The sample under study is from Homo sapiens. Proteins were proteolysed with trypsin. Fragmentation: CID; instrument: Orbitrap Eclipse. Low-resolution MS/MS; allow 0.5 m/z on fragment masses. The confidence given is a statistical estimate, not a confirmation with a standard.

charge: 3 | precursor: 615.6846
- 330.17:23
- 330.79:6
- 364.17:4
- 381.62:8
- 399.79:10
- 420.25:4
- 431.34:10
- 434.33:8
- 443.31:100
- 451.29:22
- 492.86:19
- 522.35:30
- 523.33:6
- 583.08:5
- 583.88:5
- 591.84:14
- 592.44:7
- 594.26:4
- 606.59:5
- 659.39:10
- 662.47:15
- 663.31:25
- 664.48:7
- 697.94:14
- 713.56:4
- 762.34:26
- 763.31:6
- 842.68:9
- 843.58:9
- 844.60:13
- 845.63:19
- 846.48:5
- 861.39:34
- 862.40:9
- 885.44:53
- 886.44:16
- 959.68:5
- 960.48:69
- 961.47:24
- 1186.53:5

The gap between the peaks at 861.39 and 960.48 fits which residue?
The observed gap, 99.09, agrees with the residue mass of valine (V), 99.07.

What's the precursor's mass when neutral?
From (m/z − 1.00728) × 3 we get 1844.032 Da.

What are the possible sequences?
(+304.21)-DQDVVVPEHAK(+304.21)
Est. probability: 99%
Next best: none close

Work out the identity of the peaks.
330.17  y3(2+)
381.62  b4(2+)
420.25  b1
431.34  b5(2+)
443.31  y5(2+)
451.29  y1
492.86  y6(2+)
522.35  y2
523.33  y2 M+1
591.84  y8(2+)
594.26  b8(2+)
659.39  y3
662.47  b9(2+)
663.31  b3
664.48  b3 M+1
697.94  b10(2+)
713.56  y10(2+)
762.34  b4
763.31  b4 M+1
861.39  b5
862.40  b5 M+1
885.44  y5
886.44  y5 M+1
960.48  b6
961.47  b6 M+1
1186.53  b8

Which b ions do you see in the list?
b1, b3, b4, b5, b6, b8, b9 and b10.

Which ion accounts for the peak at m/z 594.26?
The ion b8(2+) accounts for m/z 594.26: the first 8 residues (DQDVVVPE), charge 2+.

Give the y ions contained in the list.
y1, y2, y3, y5, y6, y8 and y10.

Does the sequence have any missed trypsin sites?
None were missed.